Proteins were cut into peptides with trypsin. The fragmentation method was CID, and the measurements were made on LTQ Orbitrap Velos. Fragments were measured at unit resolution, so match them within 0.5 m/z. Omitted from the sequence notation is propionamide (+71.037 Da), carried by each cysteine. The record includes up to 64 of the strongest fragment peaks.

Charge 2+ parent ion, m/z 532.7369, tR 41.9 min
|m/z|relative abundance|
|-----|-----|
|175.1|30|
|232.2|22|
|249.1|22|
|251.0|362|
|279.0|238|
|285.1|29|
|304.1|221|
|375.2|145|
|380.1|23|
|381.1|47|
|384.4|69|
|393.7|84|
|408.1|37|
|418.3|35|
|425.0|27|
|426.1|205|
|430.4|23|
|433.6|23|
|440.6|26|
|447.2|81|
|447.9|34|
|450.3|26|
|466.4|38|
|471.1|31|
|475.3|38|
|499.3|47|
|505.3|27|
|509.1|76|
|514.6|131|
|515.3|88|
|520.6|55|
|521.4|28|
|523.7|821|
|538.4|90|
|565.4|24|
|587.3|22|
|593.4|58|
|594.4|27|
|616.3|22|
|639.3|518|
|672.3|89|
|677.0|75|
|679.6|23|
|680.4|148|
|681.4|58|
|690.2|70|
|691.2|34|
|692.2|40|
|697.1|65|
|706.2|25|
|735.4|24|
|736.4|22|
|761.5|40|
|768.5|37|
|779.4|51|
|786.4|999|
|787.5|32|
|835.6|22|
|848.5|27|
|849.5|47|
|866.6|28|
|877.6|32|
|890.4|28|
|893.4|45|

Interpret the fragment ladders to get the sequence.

Since the precursor at m/z 532.7369 has charge 2+, its neutral mass is 1063.459 Da.

y series, C-terminal end first, starting from the mass of water plus a proton (19.018):
y1 175.1: +156.1 = R
y2 304.1: +129.0 = E
y3 375.2: +71.1 = A
y4 538.4: +163.2 = Y
y5 639.3: +100.9 = T
y6 786.4: +147.1 = F
Taking the last y ion from MH+ leaves 278.1 = a gap (could be D + Y, or F + M, or M + M(+15.99), in either order)

b series, reading in from the N-terminus, initial value a proton (1.007):
b2 279.0: +278.0 = a gap (could be D + Y, or F + M, or M + M(+15.99), in either order)
b3 426.1: +147.1 = F
b5 690.2: +264.1 = a gap (could be T + Y, in either order)
b7 890.4: +200.2 = a gap (could be A + E, or L/I + S, or T + V, in either order)
MH+ less water exceeds the last b ion by 156.1, corresponding to R

Partial sequence: [278.0 Da]FTYAER.

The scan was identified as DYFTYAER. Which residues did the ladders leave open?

Gap 278.0 -> DY (278.090)
Total: 1063.461 Da calculated, 1063.459 Da from the precursor.

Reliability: near certain, 99%
Ion assignments:
m/z 175.1: y1
m/z 251.0: a2
m/z 279.0: b2
m/z 304.1: y2
m/z 375.2: y3
m/z 393.7: y6++
m/z 408.1: b3-H2O
m/z 426.1: b3
m/z 523.7: precursor-H2O++
m/z 538.4: y4
m/z 639.3: y5
m/z 672.3: b5-H2O
m/z 690.2: b5
m/z 691.2: b5 isotope
m/z 786.4: y6
m/z 787.5: y6 isotope
m/z 890.4: b7